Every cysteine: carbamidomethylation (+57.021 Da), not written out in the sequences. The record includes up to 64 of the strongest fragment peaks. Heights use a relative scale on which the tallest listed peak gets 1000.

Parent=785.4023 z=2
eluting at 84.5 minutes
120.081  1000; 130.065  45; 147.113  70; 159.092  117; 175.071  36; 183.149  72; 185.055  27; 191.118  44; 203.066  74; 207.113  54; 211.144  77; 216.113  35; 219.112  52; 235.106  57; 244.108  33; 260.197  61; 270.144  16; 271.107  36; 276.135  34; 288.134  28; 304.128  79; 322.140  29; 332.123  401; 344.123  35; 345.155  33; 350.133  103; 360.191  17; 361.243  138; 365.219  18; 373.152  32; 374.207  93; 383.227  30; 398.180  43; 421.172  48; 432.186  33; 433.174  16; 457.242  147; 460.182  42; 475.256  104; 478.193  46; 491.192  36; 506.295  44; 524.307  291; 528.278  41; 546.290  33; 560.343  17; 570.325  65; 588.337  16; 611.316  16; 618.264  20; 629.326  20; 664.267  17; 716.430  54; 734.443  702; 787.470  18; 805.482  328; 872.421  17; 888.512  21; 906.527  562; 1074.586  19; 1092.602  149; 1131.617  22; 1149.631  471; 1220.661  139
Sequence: DSFAGWTAPIYTLK
Confidence: 99%
Formula: C75H108N16O21
Theoretical neutral mass: 1568.7875 Da
Precursor mass error: +1.6 ppm
Intensity explained: 88%
Protein match: Transferrin (Tsf1, Q86PH6)
Taxon: Apis mellifera
Measured neutral mass: 1568.790 Da
Order taken from the database: D1-S2, P9-I10
Peak annotations:
120.081  1000 (Imm-F); 130.065  45 (unknown); 147.113  70 (y1); 159.092  117 (Imm-W); 175.071  36 (a2); 183.149  72 (int(PI-CO)); 185.055  27 (b2-H2O); 191.118  44 (int(FA-CO)); 203.066  74 (b2); 207.113  54 (int(SF-CO)); 211.144  77 (int(PI)); 216.113  35 (int(GW-CO)); 219.112  52 (int(FA)); 235.106  57 (int(SF)); 244.108  33 (int(GW)); 260.197  61 (y2); 270.144  16 (int(TAP)); 271.107  36 (unknown); 276.135  34 (int(FAG)); 288.134  28 (int(WT)); 304.128  79 (unknown); 322.140  29 (a3); 332.123  401 (b3-H2O); 344.123  35 (unknown); 345.155  33 (int(GWT)); 350.133  103 (b3); 360.191  17 (unknown); 361.243  138 (y3); 365.219  18 (unknown); 373.152  32 (unknown); 374.207  93 (int(PIY)); 383.227  30 (int(TAPI)); 398.180  43 (unknown); 421.172  48 (b4); 432.186  33 (unknown); 433.174  16 (unknown); 457.242  147 (unknown); 460.182  42 (b5-H2O); 475.256  104 (int(PIYT)); 478.193  46 (b5); 491.192  36 (unknown); 506.295  44 (y4-H2O); 524.307  291 (y4); 528.278  41 (unknown); 546.290  33 (unknown); 560.343  17 (unknown); 570.325  65 (unknown); 588.337  16 (int(PIYTL)); 611.316  16 (unknown); 618.264  20 (unknown); 629.326  20 (unknown); 664.267  17 (b6); 716.430  54 (y6-H2O); 734.443  702 (y6); 787.470  18 (y7-H2O); 805.482  328 (y7); 872.421  17 (unknown); 888.512  21 (y8-H2O); 906.527  562 (y8); 1074.586  19 (y9-H2O); 1092.602  149 (y9); 1131.617  22 (y10-H2O); 1149.631  471 (y10); 1220.661  139 (y11)

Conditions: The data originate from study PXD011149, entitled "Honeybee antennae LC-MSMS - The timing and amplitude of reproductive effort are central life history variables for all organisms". The sample analysed here came from Apis mellifera. Proteins were subjected to digestion with trypsin. The instrument used was Q Exactive.